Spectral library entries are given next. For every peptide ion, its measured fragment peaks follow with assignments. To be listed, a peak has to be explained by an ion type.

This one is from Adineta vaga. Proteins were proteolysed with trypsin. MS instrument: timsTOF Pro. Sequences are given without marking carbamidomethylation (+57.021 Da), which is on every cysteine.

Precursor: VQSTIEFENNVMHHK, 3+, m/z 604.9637
421.232 569 y3+
431.218 249 int. STIE
552.274 513 y4+
642.797 501 y10++
651.340 282 y5+
690.823 140 y11-NH3++
741.349 125 y12-NH3++
749.857 192 y12++
765.382 397 y6+
793.374 809 y13++
805.418 159 b7+
879.426 609 y7+
1008.465 484 y8+
1155.543 999 y9+
1266.564 413 y10-H2O+
1284.575 288 y10+
1380.641 183 y11-NH3+
1397.672 534 y11+
1567.729 490 y13-H2O+
1695.780 675 y14-H2O+
1713.809 316 y14+
Reliability: high

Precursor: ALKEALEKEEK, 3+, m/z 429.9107
276.157 88 y2+
387.187 599 y3-H2O+
405.199 228 y3+
442.268 375 b4+
479.250 271 y8-H2O++
506.786 103 b9++
513.301 209 b5+
516.231 110 int. EKEE
533.290 318 y4+
543.793 221 y9-NH3++
608.848 125 y10++
626.390 140 b6+
644.328 226 y5-H2O+
662.333 560 y5+
755.431 114 b7+
775.416 591 y6+
828.447 295 y7-H2O+
846.455 622 y7+
957.492 386 y8-H2O+
975.500 608 y8+
1103.594 999 y9+
Reliability: high

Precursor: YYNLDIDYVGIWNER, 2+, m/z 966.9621
299.140 169 a2+
327.135 112 b2+
343.162 107 int. NLD
418.206 109 y3+
554.258 156 b4+
604.286 576 y4+
651.271 144 b5-H2O+
669.289 468 b5+
717.370 167 y5+
774.392 999 y6+
782.372 174 b6+
873.461 411 y7+
880.380 71 b7-NH3+
897.400 230 b7+
1036.521 370 y8+
1060.460 80 b8+
1151.551 481 y9+
1264.630 256 y10+
1379.656 229 y11+
1932.917 600 precursor+
Reliability: high

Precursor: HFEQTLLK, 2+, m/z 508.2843
285.135 300 b2+
396.166 239 b3-H2O+
414.181 268 b3+
474.333 185 y4+
506.227 191 int. FEQT
542.237 205 b4+
585.361 92 y5-NH3+
602.392 171 y5+
615.288 142 a5+
625.275 575 b5-H2O+
643.285 999 b5+
728.371 189 a6+
731.434 366 y6+
738.360 542 b6-H2O+
756.369 597 b6+
869.460 354 b7+
878.496 584 y7+
Reliability: high

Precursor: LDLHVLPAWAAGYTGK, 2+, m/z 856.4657
350.218 24 int. LHV
451.265 65 a4+
463.302 11 int. LHVL
468.245 18 y4+
479.263 85 b4+
525.266 38 y5+
550.335 48 a5+
578.298 12 y6-H2O+
578.331 202 b5+
596.305 45 y6+
622.844 13 b12++
663.416 37 a6+
667.344 33 y7+
691.414 245 b6+
754.899 17 b14++
853.422 24 y8+
1021.511 235 y10+
1045.581 14 b9+
1134.594 126 y11+
1233.657 62 y12+
1370.718 98 y13+
1483.809 98 y14+
1711.918 999 precursor+
Reliability: high